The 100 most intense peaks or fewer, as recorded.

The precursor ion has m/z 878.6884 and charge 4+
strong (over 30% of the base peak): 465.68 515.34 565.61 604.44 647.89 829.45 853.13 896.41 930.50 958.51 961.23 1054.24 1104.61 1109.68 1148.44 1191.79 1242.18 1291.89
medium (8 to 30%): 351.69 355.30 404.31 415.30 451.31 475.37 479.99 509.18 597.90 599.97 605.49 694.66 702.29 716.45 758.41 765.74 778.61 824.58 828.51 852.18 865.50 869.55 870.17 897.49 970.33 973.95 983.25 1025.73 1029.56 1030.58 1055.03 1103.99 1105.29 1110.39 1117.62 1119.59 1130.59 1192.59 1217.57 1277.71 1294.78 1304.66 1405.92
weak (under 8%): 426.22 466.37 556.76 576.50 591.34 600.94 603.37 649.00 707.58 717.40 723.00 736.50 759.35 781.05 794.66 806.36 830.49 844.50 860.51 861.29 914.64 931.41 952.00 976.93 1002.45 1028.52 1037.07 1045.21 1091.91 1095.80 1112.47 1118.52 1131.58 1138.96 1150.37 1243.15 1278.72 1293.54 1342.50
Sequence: [+304.2071]-VAEPGAEATSSTGEESGSEHPPAVPMHNK[+304.2071]
Conf.: 0.99
Molecular formula: C136[13C]14H237N37[15N]4O53S | Calculated mass: 3510.7182 Da | Explained intensity: 70% | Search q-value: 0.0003 | Protein match: Ribosomal RNA processing protein 1 homolog B (RRP1B, Q14684) | Position in protein: 443-471
Ion assignments: 351.69 [y3++ or b4++], 404.31 [b1+], 451.31 [y1+], 465.68 [y5++], 475.37 [b2+], 515.34 [y6++ or b8++], 604.44 [b3+], 605.49 [b3+ isotope], 647.89 [y9++], 702.29 [y3+], 716.45 [y10++], 758.41 [b5+], 759.35 [b5+ isotope], 765.74 [y19+++], 781.05 [y11++], 824.58 [y12++], 829.45 [b6+], 830.49 [b6+ isotope], 852.18 [y22+++ or b15-H2O++], 853.13 [y13++], 896.41 [y14++], 930.50 [y5+], 931.41 [y5+ isotope], 952.00 [y15-H2O++], 958.51 [b7+], 961.23 [y15++], 970.33 [y26+++], 983.25 [b27+++], 1025.73 [y16++], 1029.56 [y6+ or b8+], 1054.24 [y17++], 1104.61 [y18++], 1109.68 [b20++], 1130.59 [b9+], 1131.58 [b9+ isotope], 1148.44 [y19++], 1191.79 [y20++], 1217.57 [b10+], 1242.18 [b23++ or y21++], 1277.71 [y22++ or y9-NH3+], 1291.89 [b24++], 1294.78 [y9+], 1304.66 [b11+], 1405.92 [b26++ or y25++]

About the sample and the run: Sample from Homo sapiens. Recorded for this sample: strain: neuroblastoma cell line expressing inducible ALK-BirA*; material: cells; extract: streptavidin pull-down of biotinylated proteins. Protein digestion was performed with trypsin. Spectra were acquired by CID fragmentation; the instrument was Orbitrap Fusion Lumos. Fragments were measured at unit resolution, so match them within 0.5 m/z.